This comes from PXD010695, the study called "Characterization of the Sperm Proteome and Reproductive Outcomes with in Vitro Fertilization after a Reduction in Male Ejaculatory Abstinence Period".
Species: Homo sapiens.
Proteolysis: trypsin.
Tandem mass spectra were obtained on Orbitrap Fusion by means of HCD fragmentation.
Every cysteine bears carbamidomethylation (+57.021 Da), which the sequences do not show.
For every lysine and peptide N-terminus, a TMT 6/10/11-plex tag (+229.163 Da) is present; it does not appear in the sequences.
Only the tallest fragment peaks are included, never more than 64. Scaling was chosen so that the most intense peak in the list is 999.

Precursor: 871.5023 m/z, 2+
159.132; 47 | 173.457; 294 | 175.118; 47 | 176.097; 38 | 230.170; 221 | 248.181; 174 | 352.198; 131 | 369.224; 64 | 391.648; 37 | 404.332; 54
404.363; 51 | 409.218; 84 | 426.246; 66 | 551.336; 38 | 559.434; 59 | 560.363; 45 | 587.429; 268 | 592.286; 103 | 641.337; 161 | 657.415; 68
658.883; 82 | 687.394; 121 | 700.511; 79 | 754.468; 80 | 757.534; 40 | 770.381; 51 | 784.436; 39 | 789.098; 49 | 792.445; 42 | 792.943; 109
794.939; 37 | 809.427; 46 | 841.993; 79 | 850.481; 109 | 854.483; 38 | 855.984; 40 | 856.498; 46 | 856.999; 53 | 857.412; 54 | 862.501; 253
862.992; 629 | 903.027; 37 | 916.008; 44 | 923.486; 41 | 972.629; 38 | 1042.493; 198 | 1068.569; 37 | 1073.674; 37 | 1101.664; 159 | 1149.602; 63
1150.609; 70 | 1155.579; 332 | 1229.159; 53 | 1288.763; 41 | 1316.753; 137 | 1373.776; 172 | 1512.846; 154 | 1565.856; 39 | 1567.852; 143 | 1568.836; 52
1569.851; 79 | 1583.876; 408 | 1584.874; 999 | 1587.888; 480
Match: KLGQSESQGPPR [firm]
Calculated mass: 1740.9888 Da; Taxon: Homo sapiens; Measured neutral mass: 1740.990 Da
Peak identities: 175.118 (y1); 230.170 (intact tag); 352.198 (y3-NH3); 369.224 (y3); 409.218 (y4-NH3); 426.246 (y4); 551.336 (b6^2); 559.434 (a1); 587.429 (b1); 641.337 (y6); 658.883 (b8^2); 687.394 (b9^2); 700.511 (b2); 757.534 (b3); 770.381 (y7); 784.436 (b11^2); 857.412 (y8); 862.501 (parent-H2O^2); 862.992 (parent-NH3^2); 972.629 (b5); 1042.493 (y10); 1073.674 (a6); 1101.664 (b6); 1155.579 (y11); 1288.763 (a8); 1316.753 (b8); 1373.776 (b9)